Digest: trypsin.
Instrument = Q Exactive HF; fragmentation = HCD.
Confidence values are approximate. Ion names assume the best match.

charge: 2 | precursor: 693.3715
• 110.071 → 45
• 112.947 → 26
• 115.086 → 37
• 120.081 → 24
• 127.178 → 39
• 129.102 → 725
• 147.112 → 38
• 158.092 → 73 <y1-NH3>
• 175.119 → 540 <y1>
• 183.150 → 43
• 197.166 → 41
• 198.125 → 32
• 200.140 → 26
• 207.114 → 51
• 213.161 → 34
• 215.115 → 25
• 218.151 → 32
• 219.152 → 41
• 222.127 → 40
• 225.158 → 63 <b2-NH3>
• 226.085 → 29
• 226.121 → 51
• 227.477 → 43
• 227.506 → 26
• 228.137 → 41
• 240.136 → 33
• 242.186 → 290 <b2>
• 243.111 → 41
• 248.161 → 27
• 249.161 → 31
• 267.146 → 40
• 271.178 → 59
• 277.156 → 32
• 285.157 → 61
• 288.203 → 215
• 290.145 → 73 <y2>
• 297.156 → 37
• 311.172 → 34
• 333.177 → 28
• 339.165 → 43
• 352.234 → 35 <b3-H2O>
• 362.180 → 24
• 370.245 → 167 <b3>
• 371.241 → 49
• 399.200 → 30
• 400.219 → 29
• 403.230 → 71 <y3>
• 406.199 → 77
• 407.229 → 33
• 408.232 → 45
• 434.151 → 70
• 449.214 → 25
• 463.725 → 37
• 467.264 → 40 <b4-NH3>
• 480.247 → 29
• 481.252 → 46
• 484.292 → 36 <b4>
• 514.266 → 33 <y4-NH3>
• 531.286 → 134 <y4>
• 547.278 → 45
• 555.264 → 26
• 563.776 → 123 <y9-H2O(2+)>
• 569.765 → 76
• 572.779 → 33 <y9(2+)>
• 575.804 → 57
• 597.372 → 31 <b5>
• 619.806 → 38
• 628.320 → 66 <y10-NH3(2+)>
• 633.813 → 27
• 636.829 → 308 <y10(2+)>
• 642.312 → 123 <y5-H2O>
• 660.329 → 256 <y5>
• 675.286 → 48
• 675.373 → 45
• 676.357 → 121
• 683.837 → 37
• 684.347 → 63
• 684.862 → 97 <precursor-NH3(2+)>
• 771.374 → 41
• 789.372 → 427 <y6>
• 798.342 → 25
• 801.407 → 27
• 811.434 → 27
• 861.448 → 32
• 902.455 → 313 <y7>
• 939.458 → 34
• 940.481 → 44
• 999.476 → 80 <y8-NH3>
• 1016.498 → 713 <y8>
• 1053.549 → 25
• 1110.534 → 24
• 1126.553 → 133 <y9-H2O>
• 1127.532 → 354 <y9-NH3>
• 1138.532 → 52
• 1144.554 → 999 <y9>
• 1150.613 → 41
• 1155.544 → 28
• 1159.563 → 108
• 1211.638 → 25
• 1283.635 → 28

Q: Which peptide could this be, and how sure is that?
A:
  LKQNLEEQLDR: 0.99

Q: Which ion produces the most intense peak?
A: Peak at m/z 1144.554, assigned y9: the last 9 residues (QNLEEQLDR), charge 1+.

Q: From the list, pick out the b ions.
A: b2, b3, b4 and b5.